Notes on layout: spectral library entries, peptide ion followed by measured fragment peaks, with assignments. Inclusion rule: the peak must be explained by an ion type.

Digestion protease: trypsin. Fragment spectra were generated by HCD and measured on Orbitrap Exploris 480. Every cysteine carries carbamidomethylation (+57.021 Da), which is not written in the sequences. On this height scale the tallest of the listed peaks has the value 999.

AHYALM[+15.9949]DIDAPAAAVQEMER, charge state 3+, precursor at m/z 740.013
175.119: 427 y1+
209.103: 222 b2+
240.134: 333 int. APA
311.171: 219 int. APAA
551.267: 628 y10++
692.300: 557 y5+
791.367: 532 y6+
818.347: 557 b7+
862.405: 662 y7+
931.445: 233 b8+
933.443: 715 y8+
1004.476: 418 y9+
1046.463: 422 b9+
1101.535: 999 y10+
1117.496: 642 b10+
How sure: high, 99%

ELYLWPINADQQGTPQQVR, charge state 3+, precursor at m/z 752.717
101.071: 91 immonium Q
136.076: 368 immonium Y
159.091: 166 immonium W
175.119: 195 y1+
183.149: 145 int. PI-CO
186.087: 72 int. NA
211.144: 85 int. PI
215.139: 214 a2+
243.133: 317 b2+
249.160: 55 int. LY-CO
274.187: 76 y2+
277.154: 82 int. LY
300.171: 49 int. LW
314.182: 200 y5++
325.187: 124 int. PIN
388.186: 185 b3-H2O+
396.224: 84 int. PINA
402.246: 91 y3+
406.197: 463 b3+
491.286: 63 a4+
501.270: 106 b4-H2O+
511.251: 221 int. PINAD
519.280: 220 b4+
627.357: 999 y5+
639.313: 107 int. PINADQ
677.366: 93 a5+
687.349: 97 b5-H2O+
705.361: 201 b5+
728.405: 136 y6+
767.385: 227 y14-H2O++
776.397: 161 y14++
785.425: 774 y7+
860.436: 49 y15-H2O++
860.931: 68 y15-NH3++
869.439: 95 y15++
896.460: 58 y8-NH3+
913.484: 280 y8+
1024.519: 74 y9-NH3+
1041.541: 112 y9+
1156.574: 106 y10+
1227.612: 51 y11+
1341.650: 112 y12+
How sure: high, 99%

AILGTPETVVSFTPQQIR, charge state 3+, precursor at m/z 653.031
101.071: 51 immonium Q
120.081: 445 immonium F
143.118: 66 int. LG-CO
157.133: 730 a2+
171.113: 54 int. LG
173.128: 74 int. TV-CO
175.119: 121 y1+
183.113: 56 int. TV-H2O
185.128: 680 b2+
201.124: 108 int. TV
207.113: 62 int. SF-CO
227.103: 59 int. PE
235.108: 62 int. SF
298.212: 231 b3+
321.190: 151 y5++
328.152: 89 int. TPE
427.218: 67 int. PETV
456.282: 63 b5+
526.288: 51 int. PETVV
641.372: 999 y5+
742.417: 363 y6+
765.418: 83 b8-H2O+
783.426: 67 b8+
882.491: 58 b9+
889.490: 229 y7+
958.518: 68 y8-H2O+
976.521: 457 y8+
1050.583: 71 b11-H2O+
1075.585: 236 y9+
How sure: high, 99%

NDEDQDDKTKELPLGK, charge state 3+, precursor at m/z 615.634
101.071: 104 immonium Q
102.055: 319 immonium E
129.102: 867 y1-H2O+
130.086: 165 y1-NH3+
147.113: 383 y1+
186.124: 136 y2-H2O+
202.082: 468 a2+
204.134: 569 y2+
213.050: 143 b2-NH3+
217.081: 146 int. DE-CO
230.077: 999 b2+
244.092: 88 int. DQ
245.077: 165 int. DE
342.094: 180 b3-NH3+
359.117: 231 b3+
414.271: 941 y4+
474.145: 130 b4+
507.322: 105 y9++
527.354: 183 y5+
564.835: 85 y10++
609.960: 112 parent-NH3+++
622.349: 239 y11++
656.395: 307 y6+
677.369: 81 y12-H2O++
677.864: 207 y12-NH3++
686.376: 241 y12++
734.886: 136 y13-H2O++
743.890: 601 y13++
784.488: 99 y7+
799.410: 248 y14-H2O++
808.411: 828 y14++
857.413: 86 y15-NH3++
865.926: 509 y15++
885.533: 165 y8+
How sure: high, 99%